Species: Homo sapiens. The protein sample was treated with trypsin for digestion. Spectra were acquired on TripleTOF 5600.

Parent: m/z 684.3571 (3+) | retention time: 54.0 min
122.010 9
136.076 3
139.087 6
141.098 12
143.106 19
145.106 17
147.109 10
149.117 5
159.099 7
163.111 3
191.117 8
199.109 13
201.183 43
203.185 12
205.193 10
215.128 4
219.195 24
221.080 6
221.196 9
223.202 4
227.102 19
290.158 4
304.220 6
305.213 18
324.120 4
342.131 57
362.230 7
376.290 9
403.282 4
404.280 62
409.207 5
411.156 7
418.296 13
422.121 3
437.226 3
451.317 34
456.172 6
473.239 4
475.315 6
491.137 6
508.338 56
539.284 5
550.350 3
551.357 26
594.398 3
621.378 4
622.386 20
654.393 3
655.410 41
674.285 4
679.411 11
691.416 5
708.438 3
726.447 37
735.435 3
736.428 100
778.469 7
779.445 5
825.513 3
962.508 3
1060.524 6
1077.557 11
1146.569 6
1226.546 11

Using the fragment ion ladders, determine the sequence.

Converting the precursor at m/z 684.3571 (3+) to neutral mass gives 2050.049 Da.

y ladder as read from the C-terminus, with water plus a proton (19.018) as the base:
y1 451.317: +432.299 = K(+304.21)
y2 508.338: +57.021 = G
y3 655.410: +147.072 = F
y4 726.447: +71.037 = A
y5 825.513: +99.066 = V
Going from the last y ion to the whole peptide (MH+): 1225.54 = an unassigned stretch

b series from the N-terminal end, starting value H+ (1.007):
b1 404.280: +403.273 = V with the terminal +304.21
b3 622.386: +218.106 = maybe A + F; order not shown
b4 736.428: +114.042 = N
b ion 1077.557: +341.129 = an unassigned stretch
b ion 1226.546: +148.989 = C(+45.99)

Reading, N- to C-terminus: [+304.2054]-V[218.106]N[341.129]C[+45.9877]VAFGK[+304.2054] (unresolved stretches are given as masses).

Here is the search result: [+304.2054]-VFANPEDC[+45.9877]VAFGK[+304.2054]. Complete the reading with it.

FA weighs 218.106, for the gap of 218.106.
PED weighs 341.122, for the gap of 341.129.
Its calculated mass is 2050.048 Da, and the precursor gives 2050.049.

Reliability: 99%
Assigned peaks:
- y1 +K[+304.2054], 451.32
- y2 +G, 508.34
- y3 +F, 655.41
- y4 +A, 726.45
- y5 +V, 825.51
- b1 +[+304.2054]-V, 404.28
- b3 +FA, 622.39
- b4 +N, 736.43
- b7 +PED, 1077.56
- b8 +C[+45.9877], 1226.55
- y4-H2O, 708.44
- b7-NH3, 1060.52
- a1, 376.29
- a3, 594.40
- int PE-CO, 199.11
- int PE, 227.10
- int PED-H2O, 324.12
- int PED, 342.13
- int NPED, 456.17
- whole tag, 305.21